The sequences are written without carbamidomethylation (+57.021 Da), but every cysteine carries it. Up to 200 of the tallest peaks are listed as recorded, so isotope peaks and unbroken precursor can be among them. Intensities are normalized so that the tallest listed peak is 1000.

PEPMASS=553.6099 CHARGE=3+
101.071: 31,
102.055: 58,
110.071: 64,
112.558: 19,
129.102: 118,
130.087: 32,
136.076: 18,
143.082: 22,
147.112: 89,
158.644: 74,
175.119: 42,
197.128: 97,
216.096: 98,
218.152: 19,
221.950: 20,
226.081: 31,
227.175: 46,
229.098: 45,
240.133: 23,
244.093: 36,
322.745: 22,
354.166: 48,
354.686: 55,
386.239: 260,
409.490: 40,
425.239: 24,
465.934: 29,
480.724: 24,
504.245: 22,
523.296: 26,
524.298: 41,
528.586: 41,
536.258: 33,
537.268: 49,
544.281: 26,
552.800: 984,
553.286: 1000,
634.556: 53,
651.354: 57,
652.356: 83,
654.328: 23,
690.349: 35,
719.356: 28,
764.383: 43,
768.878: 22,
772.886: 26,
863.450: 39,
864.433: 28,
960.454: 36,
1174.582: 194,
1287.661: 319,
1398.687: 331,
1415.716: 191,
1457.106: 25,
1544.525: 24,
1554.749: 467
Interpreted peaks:
y1+ 147.112
y5++ 354.686
y7+ 960.454
y7++ 480.724
y8++ 537.268
y9+ 1174.582
y10+ 1287.661
y11+ 1415.716
y12++ 772.886
b2+ 244.093
y1-H2O+ 129.102
y1-NH3+ 130.087
y5-H2O+ 690.349
y11-NH3+ 1398.687
y12-NH3++ 764.383
b2-H2O+ 226.081
a2+ 216.096
imm Q 101.071
imm E 102.055
imm H 110.071
Best match: NEQLTLHDERFEK
Assignment confidence: firm, 99%
Mods: none
Theoretical neutral mass: 1657.8060 Da
Precursor error: +1.1 ppm
Intensity explained: 32%
Protein's organism: Homo sapiens
Residues the ladder does not order: H7-D8, E9-E12

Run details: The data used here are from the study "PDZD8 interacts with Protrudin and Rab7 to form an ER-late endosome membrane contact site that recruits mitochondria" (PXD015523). Biological source: Homo sapiens. Experimental condition: strain: HCT116; material: cells; treatment: DSP crosslinking; extract: immunoprecipitation, on-bead tryptic digest. The peptides result from digestion with trypsin. The measurements were made on Q Exactive Plus. Where isotope peaks gave a fragment's charge, it was converted to its singly charged m/z.